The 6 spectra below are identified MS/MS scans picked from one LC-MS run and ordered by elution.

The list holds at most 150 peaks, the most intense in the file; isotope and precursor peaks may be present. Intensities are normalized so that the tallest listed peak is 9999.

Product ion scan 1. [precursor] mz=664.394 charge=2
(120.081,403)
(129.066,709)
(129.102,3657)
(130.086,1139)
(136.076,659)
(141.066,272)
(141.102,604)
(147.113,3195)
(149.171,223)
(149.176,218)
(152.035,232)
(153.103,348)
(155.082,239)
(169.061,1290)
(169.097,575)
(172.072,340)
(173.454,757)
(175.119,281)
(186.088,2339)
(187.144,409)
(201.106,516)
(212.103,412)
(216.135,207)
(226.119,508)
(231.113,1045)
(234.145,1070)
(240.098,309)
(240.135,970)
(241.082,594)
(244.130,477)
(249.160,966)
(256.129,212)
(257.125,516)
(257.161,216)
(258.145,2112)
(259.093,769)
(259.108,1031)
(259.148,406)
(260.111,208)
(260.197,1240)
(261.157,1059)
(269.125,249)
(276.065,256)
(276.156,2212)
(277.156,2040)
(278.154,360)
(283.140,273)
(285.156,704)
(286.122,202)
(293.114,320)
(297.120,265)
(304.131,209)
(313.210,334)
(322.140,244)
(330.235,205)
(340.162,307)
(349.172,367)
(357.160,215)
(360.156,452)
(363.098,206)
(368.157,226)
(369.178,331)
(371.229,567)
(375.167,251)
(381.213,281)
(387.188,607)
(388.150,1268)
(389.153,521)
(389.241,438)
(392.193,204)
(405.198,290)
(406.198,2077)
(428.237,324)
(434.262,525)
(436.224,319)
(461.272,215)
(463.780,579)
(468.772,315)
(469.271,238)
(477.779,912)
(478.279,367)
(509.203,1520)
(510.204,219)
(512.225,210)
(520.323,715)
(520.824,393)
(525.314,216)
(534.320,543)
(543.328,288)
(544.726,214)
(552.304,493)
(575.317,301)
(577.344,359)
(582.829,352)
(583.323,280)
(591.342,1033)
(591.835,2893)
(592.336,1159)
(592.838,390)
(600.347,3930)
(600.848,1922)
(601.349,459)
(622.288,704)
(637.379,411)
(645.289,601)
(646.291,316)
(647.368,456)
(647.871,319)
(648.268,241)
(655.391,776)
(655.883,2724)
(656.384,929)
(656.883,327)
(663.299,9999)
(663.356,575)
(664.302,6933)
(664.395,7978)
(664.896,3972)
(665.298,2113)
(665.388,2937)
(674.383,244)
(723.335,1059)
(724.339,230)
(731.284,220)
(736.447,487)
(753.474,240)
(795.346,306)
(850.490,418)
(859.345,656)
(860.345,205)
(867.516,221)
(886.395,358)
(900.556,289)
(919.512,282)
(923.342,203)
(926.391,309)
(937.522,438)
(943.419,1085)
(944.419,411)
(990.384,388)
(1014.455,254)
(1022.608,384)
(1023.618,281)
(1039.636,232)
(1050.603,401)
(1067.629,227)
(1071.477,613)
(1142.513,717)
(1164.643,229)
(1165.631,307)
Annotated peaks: 147.113 y1, 261.157 y2, 461.272 y4, 575.317 y5, 674.383 y6, 900.556 y8, 313.210 b2, 428.237 b3, 753.474 b6, 867.516 b7, 434.262 b7 2+, 477.779 b8 2+, 1067.629 b9, 534.320 b9 2+, 591.342 b10 2+, 129.102 y1-H2O, 130.086 y1-NH3, 244.130 y2-NH3, 577.344 y10-H2O 2+, 637.379 b5-NH3, 736.447 b6-NH3, 850.490 b7-NH3, 937.522 b8-NH3, 468.772 b8-H2O 2+, 1050.603 b9-NH3, 525.314 b9-H2O 2+, 1164.643 b10-NH3, 582.829 b10-NH3 2+, 1039.636 a9, 655.391 p-H2O 2+, 655.883 p-NH3 2+, 664.395 p 2+, 469.271 b8-H2O 2+ isotope, 478.279 b8 2+ isotope, 656.384 p-NH3 2+ isotope, 656.883 p-NH3 2+ 2nd isotope, 664.896 p 2+ isotope
Proposed sequence: RRDIIVNSLNK
P(correct): 0.99
Formula: C56H102N20O17
Likely co-fragmented peptide: GQAGAGYTIC(+57.02)DSK, 2+, precursor 664.30. Ions: 186.088 b2, 234.145 y2, 257.125 b3, 349.172 y3, 509.203 y4, 622.288 y5, 723.335 y6, 886.395 y7, 943.419 y8, 1014.455 y9, 1071.477 y10, 1142.513 y11

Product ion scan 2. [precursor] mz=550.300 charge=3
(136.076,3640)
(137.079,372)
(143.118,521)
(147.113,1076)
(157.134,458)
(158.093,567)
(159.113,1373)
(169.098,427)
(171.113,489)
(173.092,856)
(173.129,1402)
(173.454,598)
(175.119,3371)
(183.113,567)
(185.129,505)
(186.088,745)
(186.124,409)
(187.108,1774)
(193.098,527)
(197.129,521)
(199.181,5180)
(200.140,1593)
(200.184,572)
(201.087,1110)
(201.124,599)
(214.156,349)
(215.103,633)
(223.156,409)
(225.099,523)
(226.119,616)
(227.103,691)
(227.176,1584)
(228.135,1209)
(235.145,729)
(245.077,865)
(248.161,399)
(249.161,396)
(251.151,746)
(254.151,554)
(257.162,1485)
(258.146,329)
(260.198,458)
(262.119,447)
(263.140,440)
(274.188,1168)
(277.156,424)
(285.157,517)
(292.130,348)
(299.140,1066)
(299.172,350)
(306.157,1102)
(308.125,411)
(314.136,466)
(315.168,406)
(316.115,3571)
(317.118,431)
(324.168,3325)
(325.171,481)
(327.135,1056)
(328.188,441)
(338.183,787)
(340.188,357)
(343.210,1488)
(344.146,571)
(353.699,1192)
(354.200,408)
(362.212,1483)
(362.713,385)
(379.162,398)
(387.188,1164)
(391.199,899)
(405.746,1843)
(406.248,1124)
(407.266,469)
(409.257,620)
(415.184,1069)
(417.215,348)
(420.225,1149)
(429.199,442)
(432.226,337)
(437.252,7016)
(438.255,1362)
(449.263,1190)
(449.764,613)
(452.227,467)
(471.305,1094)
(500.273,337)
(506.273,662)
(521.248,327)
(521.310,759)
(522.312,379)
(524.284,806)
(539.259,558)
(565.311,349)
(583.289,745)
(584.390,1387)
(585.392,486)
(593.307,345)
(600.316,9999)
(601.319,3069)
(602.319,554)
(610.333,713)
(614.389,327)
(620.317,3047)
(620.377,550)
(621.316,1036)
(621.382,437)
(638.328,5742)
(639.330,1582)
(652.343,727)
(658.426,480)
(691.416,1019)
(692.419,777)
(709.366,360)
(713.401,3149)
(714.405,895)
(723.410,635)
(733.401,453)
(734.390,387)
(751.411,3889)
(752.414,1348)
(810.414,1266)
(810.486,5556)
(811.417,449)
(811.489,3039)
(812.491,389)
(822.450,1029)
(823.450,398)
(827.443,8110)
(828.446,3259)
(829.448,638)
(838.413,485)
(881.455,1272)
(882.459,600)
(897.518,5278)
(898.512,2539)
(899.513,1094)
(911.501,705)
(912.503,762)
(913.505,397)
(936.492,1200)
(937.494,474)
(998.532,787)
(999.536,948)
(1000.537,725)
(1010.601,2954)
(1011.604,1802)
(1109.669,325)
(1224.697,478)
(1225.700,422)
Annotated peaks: 175.119 y1, 274.188 y2, 600.316 y4, 713.401 y5, 827.443 y6, 187.108 b2, 324.168 b3, 437.252 b4, 524.284 b5, 638.328 b6, 751.411 b7, 822.450 b8, 936.492 b9, 158.093 y1-NH3, 257.162 y2-NH3, 420.225 y3-NH3, 583.289 y4-NH3, 810.414 y6-NH3, 881.455 y7-NH3, 169.098 b2-H2O, 306.157 b3-H2O, 506.273 b5-H2O, 620.317 b6-H2O, 733.401 b7-H2O, 734.390 b7-NH3, 159.113 a2, 409.257 a4, 610.333 a6, 157.134 internal-IA-CO, 173.129 internal-IS-CO, 183.113 internal-IS-H2O, 185.129 internal-IA, 186.088 internal-AN, 200.140 internal-NI-CO, 201.124 internal-IS, 223.156 internal-HI-CO, 225.099 internal-SH, 228.135 internal-NI, 235.145 internal-YV-CO, 249.161 internal-IY-CO, 251.151 internal-HI, 263.140 internal-YV, 277.156 internal-IY, 299.140 internal-YY-CO, 299.172 internal-NIA, 315.168 internal-ISN, 327.135 internal-YY, 338.183 internal-SHI, 391.199 internal-NIY, 452.227 internal-HISN, 136.076 immonium Y, 137.079 immonium Y isotope, 325.171 b3 isotope, 438.255 b4 isotope, 601.319 y4 isotope, 602.319 y4 2nd isotope, 621.316 b6-H2O isotope, 639.330 b6 isotope, 714.405 y5 isotope, 752.414 b7 isotope, 811.417 y6-NH3 isotope, 823.450 b8 isotope, 828.446 y6 isotope, 829.448 y6 2nd isotope, 882.459 y7-NH3 isotope, 937.494 b9 isotope
Proposed sequence: VSHISNIANIYYVR
P(correct): 0.99
Formula: C75H117N21O21
Likely co-fragmented peptide: IIAEDVLSPEIKPAR, 3+, precursor 550.99. Ions: 227.176 b2, 343.210 y3, 471.305 y4, 584.390 y5, 810.486 y7, 897.518 y8, 1010.601 y9, 1109.669 y10, 1224.697 y11

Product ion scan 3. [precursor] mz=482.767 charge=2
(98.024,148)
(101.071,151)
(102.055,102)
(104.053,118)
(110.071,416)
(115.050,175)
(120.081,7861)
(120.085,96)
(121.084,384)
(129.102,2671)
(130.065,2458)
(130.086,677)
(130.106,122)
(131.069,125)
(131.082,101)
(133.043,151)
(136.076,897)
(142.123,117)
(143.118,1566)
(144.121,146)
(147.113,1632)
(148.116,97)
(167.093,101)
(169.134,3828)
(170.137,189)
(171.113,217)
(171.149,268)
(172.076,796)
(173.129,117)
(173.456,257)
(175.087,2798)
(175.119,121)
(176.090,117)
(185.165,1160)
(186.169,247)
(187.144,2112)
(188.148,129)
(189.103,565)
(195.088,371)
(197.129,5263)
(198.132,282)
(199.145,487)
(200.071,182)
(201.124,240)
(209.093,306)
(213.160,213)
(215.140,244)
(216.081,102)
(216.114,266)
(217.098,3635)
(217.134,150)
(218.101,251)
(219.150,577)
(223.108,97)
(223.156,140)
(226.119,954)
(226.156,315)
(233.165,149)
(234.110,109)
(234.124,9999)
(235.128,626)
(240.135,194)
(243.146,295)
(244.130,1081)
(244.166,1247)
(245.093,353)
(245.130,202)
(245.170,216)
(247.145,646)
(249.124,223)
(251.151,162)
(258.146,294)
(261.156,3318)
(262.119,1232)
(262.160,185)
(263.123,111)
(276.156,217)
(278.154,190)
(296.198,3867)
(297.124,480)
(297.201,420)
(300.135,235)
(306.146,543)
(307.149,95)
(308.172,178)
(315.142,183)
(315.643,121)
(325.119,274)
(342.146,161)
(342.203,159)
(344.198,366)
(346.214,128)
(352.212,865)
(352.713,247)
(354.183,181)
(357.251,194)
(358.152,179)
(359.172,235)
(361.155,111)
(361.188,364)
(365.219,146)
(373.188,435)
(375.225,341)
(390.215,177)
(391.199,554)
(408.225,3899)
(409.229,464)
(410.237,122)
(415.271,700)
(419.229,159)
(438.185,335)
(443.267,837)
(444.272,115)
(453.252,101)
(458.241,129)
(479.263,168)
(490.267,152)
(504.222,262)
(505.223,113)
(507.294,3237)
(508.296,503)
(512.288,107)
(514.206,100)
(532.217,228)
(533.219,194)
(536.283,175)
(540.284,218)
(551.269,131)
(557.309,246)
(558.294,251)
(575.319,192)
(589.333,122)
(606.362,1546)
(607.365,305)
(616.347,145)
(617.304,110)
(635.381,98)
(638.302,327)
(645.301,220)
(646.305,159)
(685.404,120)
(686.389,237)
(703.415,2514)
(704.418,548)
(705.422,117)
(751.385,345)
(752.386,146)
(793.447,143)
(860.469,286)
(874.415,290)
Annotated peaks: 147.113 y1, 261.156 y2, 408.225 y3, 507.294 y4, 606.362 y5, 703.415 y6, 352.212 y6 2+, 262.119 b2, 359.172 b3, 458.241 b4, 557.309 b5, 129.102 y1-H2O, 130.086 y1-NH3, 243.146 y2-H2O, 244.130 y2-NH3, 390.215 y3-H2O, 391.199 y3-NH3, 490.267 y4-NH3, 589.333 y5-NH3, 686.389 y6-NH3, 245.093 b2-NH3, 342.146 b3-NH3, 540.284 b5-NH3, 234.124 a2, 169.134 internal-PV-CO, 171.149 internal-VV-CO, 197.129 internal-PV, 199.145 internal-VV, 217.134 internal-FP-CO, 219.150 internal-VF-CO, 245.130 internal-FP, 247.145 internal-VF, 296.198 internal-PVV, 344.198 internal-FPV, 346.214 internal-VVF, 361.188 internal-VFN, 443.267 internal-FPVV, 120.081 immonium F, 121.084 immonium F isotope, 130.106 y1-H2O isotope, 148.116 y1 isotope, 170.137 internal-PV-CO isotope, 198.132 internal-PV isotope, 235.128 a2 isotope, 262.160 y2 isotope, 263.123 b2 isotope, 297.201 internal-PVV isotope, 352.713 y6 2+ isotope, 409.229 y3 isotope, 444.272 internal-FPVV isotope, 508.296 y4 isotope, 607.365 y5 isotope, 704.418 y6 isotope, 705.422 y6 2nd isotope
Proposed sequence: NFPVVFNK
P(correct): 0.99
Formula: C47H69N11O11

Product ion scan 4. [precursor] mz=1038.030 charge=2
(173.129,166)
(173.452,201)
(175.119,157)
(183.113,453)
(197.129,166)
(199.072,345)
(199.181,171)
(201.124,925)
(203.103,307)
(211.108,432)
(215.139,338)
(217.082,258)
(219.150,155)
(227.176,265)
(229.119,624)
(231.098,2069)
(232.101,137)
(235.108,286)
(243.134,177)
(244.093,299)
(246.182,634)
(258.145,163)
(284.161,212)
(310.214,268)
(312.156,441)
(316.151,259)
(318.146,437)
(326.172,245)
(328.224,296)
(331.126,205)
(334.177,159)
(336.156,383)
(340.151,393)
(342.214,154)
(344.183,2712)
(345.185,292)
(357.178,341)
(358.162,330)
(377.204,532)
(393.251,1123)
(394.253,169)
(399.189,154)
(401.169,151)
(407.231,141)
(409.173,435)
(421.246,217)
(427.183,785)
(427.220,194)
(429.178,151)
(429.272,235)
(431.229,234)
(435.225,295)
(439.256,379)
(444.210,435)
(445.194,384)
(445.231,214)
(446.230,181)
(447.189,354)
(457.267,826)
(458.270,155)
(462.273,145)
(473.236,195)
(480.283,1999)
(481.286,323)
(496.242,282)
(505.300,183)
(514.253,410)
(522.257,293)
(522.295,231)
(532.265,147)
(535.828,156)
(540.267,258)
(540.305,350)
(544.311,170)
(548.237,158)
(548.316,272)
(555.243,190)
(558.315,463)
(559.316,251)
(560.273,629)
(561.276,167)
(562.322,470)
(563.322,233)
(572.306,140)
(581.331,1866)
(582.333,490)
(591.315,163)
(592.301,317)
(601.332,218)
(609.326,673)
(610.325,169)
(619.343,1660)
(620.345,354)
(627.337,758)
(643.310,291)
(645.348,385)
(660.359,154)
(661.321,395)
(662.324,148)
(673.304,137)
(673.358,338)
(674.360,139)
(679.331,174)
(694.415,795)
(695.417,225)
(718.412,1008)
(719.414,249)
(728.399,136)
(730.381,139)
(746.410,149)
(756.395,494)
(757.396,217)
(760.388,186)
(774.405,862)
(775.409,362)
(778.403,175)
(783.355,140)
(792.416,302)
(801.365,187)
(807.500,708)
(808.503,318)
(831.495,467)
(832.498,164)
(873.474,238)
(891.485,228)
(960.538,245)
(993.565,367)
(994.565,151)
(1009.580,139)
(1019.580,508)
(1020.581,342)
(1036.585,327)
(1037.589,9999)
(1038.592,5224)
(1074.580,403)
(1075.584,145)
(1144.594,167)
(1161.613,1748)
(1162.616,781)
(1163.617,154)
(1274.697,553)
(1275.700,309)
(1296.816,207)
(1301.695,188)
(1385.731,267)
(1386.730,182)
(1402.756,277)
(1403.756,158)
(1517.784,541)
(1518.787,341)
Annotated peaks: 377.204 y3, 505.300 y4, 562.322 y5, 619.343 y6, 718.412 y7, 831.495 y8, 960.538 y9, 1074.580 y10, 1161.613 y11, 1274.697 y12, 1402.756 y13, 1517.784 y14, 229.119 b2, 358.162 b3, 445.194 b4, 673.304 b6, 801.365 b7, 258.145 y2-H2O, 544.311 y5-H2O, 601.332 y6-H2O, 1144.594 y11-NH3, 572.306 y11-H2O 2+, 1385.731 y13-NH3, 211.108 b2-H2O, 340.151 b3-H2O, 427.183 b4-H2O, 540.267 b5-H2O, 783.355 b7-H2O, 201.124 a2, 316.151 internal-VES, 331.126 internal-SNE, 342.214 internal-VGGK, 357.178 internal-LDQ, 444.210 internal-SLDQ, 563.322 y5 isotope, 620.345 y6 isotope, 719.414 y7 isotope, 832.498 y8 isotope, 1075.584 y10 isotope, 1162.616 y11 isotope, 1163.617 y11 2nd isotope, 1275.700 y12 isotope, 1386.730 y13-NH3 isotope, 1403.756 y13 isotope, 1518.787 y14 isotope
Proposed sequence: EVESLDQISNEIVGGKTEK
P(correct): 0.99
Formula: C87H147N23O35

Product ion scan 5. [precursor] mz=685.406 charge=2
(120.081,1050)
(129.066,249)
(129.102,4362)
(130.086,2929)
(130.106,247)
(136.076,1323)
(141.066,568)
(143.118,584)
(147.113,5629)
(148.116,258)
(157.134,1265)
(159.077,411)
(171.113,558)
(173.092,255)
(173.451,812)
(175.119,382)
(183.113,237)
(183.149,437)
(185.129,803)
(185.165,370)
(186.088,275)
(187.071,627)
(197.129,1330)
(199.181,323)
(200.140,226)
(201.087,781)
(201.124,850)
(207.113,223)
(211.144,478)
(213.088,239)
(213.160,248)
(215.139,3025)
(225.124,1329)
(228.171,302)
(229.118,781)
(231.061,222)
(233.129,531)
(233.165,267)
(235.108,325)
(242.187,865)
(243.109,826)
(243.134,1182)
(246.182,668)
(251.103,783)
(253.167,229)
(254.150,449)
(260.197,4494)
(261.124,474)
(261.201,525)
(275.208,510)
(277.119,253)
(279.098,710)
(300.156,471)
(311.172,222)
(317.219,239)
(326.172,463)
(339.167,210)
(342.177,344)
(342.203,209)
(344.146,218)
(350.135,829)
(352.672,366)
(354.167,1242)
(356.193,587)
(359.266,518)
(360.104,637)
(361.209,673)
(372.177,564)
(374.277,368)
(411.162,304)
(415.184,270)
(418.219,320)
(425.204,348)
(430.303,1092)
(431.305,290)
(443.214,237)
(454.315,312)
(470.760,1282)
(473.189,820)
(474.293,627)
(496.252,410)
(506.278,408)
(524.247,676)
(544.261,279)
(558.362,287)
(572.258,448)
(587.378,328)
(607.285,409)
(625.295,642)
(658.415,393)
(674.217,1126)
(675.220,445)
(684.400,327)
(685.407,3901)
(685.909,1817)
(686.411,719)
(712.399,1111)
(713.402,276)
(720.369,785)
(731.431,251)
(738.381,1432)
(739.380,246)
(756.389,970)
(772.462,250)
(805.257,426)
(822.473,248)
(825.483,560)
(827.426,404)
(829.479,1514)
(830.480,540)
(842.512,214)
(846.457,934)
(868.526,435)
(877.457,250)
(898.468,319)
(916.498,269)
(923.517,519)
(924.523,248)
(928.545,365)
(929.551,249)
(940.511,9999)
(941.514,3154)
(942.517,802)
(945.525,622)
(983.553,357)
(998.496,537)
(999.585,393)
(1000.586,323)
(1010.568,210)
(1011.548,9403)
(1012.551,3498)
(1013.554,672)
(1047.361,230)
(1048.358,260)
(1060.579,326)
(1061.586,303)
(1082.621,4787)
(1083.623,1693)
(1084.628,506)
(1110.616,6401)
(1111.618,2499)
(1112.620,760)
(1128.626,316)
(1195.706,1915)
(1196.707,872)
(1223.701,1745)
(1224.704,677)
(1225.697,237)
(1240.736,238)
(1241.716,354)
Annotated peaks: 147.113 y1, 260.197 y2, 359.266 y3, 430.303 y4, 658.415 y6, 916.498 y8, 185.129 b2, 454.315 b4, 712.399 b6, 825.483 b7, 940.511 b8, 470.760 b8 2+, 1011.548 b9, 506.278 b9 2+, 1110.616 b10, 1223.701 b11, 129.102 y1-H2O, 130.086 y1-NH3, 242.187 y2-H2O, 157.134 a2, 684.400 a6, 983.553 a9, 1082.621 a10, 1195.706 a11, 685.407 p 2+, 143.118 internal-AV-CO, 171.113 internal-AV, 185.165 internal-VL-CO, 201.124 internal-LD-CO, 213.160 internal-VL, 215.139 internal-EL-CO, 225.124 internal-EL-H2O, 229.118 internal-LD, 243.134 internal-EL, 354.167 internal-EEL-H2O, 372.177 internal-EEL, 130.106 y1-H2O isotope, 148.116 y1 isotope, 261.201 y2 isotope, 431.305 y4 isotope, 685.909 p 2+ isotope, 686.411 p 2+ 2nd isotope, 713.402 b6 isotope, 941.514 b8 isotope, 942.517 b8 2nd isotope, 1012.551 b9 isotope, 1013.554 b9 2nd isotope, 1083.623 a10 isotope, 1084.628 a10 2nd isotope, 1111.618 b10 isotope, 1112.620 b10 2nd isotope, 1196.707 a11 isotope, 1224.704 b11 isotope, 1225.697 b11 2nd isotope
Proposed sequence: AILREELDAVLK
P(correct): 0.99
Formula: C61H108N16O19
Likely co-fragmented peptide: ADIDYAVATAHTTYGALGIK, 3+, precursor 684.35. Ions: 187.071 b2, 300.156 b3, 317.219 y3, 415.184 b4, 558.362 y6, 822.473 y8, 923.517 y9, 1060.579 y10

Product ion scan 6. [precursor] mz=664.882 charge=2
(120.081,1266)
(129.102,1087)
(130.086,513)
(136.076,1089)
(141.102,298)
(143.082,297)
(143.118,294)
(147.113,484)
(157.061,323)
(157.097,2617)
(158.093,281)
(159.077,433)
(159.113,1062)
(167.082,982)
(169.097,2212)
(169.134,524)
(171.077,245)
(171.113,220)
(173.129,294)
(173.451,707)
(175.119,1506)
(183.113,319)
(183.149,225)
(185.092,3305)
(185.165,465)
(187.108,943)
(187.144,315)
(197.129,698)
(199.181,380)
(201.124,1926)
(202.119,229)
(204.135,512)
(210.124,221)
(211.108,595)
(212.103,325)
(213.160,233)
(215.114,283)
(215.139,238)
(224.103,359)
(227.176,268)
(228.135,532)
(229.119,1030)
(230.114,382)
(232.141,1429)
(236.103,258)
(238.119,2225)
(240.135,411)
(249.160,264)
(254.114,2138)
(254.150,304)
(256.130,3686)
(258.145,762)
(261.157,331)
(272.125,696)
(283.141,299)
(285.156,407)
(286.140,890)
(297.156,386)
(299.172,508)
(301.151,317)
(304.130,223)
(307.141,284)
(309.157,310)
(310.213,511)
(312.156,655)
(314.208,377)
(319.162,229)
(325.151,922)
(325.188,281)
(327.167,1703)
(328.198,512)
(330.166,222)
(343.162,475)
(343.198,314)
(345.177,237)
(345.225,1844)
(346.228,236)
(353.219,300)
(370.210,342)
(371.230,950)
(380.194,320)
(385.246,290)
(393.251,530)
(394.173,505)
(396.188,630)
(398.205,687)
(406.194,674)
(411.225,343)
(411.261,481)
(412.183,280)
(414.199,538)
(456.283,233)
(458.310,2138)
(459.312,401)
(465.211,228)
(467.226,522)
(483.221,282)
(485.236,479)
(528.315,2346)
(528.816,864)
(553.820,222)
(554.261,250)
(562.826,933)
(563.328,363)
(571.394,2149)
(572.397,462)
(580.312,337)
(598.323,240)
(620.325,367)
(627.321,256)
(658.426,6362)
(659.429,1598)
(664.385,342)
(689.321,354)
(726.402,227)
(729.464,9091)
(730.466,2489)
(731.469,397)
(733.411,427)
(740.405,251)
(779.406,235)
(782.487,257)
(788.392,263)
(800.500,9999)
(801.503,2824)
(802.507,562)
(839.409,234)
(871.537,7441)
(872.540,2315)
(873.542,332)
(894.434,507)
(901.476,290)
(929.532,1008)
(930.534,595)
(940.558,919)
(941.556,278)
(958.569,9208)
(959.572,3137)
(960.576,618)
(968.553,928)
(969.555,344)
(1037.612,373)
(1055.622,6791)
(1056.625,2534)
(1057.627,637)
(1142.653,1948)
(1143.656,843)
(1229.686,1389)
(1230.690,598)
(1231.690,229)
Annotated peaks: 175.119 y1, 232.141 y2, 345.225 y3, 458.310 y4, 571.394 y5, 658.426 y6, 729.464 y7, 800.500 y8, 871.537 y9, 958.569 y10, 1055.622 y11, 528.315 y11 2+, 1142.653 y12, 1229.686 y13, 187.108 b2, 158.093 y1-NH3, 215.114 y2-NH3, 328.198 y3-NH3, 782.487 y8-H2O, 940.558 y10-H2O, 1037.612 y11-H2O, 562.826 y12-H2O 2+, 169.097 b2-H2O, 256.130 b3-H2O, 159.113 a2, 143.082 internal-AA, 143.118 internal-LG-CO, 157.097 internal-SP-CO, 159.077 internal-SA, 167.082 internal-SP-H2O, 171.113 internal-LG, 173.129 internal-SL-CO, 183.113 internal-SL-H2O, 185.092 internal-SP, 199.181 internal-LI-CO, 201.124 internal-SL, 212.103 internal-SAA-H2O, 227.176 internal-LI, 230.114 internal-SAA, 254.114 internal-SSP-H2O, 272.125 internal-SSP, 301.151 internal-SAAA, 314.208 internal-SLI, 327.167 internal-PSAA, 343.162 internal-SPSA, 343.198 internal-AASL, 385.246 internal-ASLI, 398.205 internal-PSAAA, 485.236 internal-PSAAAS, 346.228 y3 isotope, 459.312 y4 isotope, 528.816 y11 2+ isotope, 563.328 y12-H2O 2+ isotope, 572.397 y5 isotope, 659.429 y6 isotope, 730.466 y7 isotope, 731.469 y7 2nd isotope, 801.503 y8 isotope, 802.507 y8 2nd isotope, 872.540 y9 isotope, 873.542 y9 2nd isotope, 941.556 y10-H2O isotope, 959.572 y10 isotope, 960.576 y10 2nd isotope, 1056.625 y11 isotope, 1057.627 y11 2nd isotope, 1143.656 y12 isotope, 1230.690 y13 isotope, 1231.690 y13 2nd isotope
Proposed sequence: VSSPSAAASLILGR
P(correct): 0.99
Formula: C57H101N17O19

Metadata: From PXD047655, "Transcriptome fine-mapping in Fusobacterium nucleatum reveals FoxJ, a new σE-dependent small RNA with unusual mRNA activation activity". Taxonomy: Fusobacterium nucleatum subsp. nucleatum ATCC 23726. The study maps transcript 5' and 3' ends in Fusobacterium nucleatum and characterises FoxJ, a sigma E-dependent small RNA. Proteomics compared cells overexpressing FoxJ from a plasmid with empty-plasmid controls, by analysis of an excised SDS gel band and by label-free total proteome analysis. The sample: strain: ATCC 23726; material: cells; genome: NZ_CP028109.1. Peptides were produced with trypsin as the protease. Acquisition details: instrument Orbitrap Fusion, fragmentation HCD.